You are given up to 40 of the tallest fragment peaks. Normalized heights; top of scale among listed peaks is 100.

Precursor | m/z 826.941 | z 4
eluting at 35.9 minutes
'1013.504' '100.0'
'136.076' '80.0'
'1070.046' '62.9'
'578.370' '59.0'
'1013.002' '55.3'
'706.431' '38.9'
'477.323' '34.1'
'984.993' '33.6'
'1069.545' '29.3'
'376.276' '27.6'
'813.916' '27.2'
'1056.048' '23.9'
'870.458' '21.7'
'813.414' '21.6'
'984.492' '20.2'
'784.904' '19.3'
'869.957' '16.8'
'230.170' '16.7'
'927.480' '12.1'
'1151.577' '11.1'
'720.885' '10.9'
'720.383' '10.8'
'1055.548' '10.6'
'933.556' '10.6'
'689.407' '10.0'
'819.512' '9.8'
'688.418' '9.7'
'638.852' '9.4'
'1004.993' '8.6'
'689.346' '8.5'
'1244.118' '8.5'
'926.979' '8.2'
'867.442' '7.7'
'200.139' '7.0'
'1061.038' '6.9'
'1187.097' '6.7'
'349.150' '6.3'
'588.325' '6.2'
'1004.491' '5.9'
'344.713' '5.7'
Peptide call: (+229.16)-MNVDK(+229.16)ETYEGLNDGLYANLQTTK(+229.16) - high, 99%
Mods: a TMT 6/10/11-plex tag on the N-terminus, a TMT 6/10/11-plex tag on K5 and a TMT 6/10/11-plex tag on K23 | Elemental formula: C136[13C]12H237N32[15N]3O47S | Monoisotopic mass: 3303.7265 Da | Explained intensity: 91% | Observed mass: 3303.735 Da | Order not shown by the fragments: M1-D4, K5-E6, Y16-A17
Marked peaks: imm. Y (136.076), intact tag (230.170), y4-H2O++ (344.713), internal-YAN (349.150), y1 (376.276), y2 (477.323), y3 (578.370), b6++ (588.325), b7++ (638.852), y4-H2O (688.418), b4 (689.346), y4-NH3 (689.407), y4 (706.431), b8++ (720.383), b8++ iso1 (720.885), b9++ (784.904), b10++ (813.414), b10++ iso1 (813.916), y5 (819.512), b11++ (869.957), b11++ iso1 (870.458), b12++ (926.979), b12++ iso1 (927.480), y6 (933.556), b13++ (984.492), b13++ iso1 (984.993), b14-NH3++ (1004.491), b14-NH3++ iso1 (1004.993), b14++ (1013.002), b14++ iso1 (1013.504), b15-NH3++ (1061.038), b15++ (1069.545), b15++ iso1 (1070.046)

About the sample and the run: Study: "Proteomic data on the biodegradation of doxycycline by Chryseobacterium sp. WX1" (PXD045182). The biological material was derived from Chryseobacterium sp. P567. Experimental condition: strain: WX1; material: cells; time: 24 h; medium: doxycycline degradation medium. Proteins were proteolysed with trypsin. Fragmentation by HCD; spectra measured on Orbitrap Exploris 480.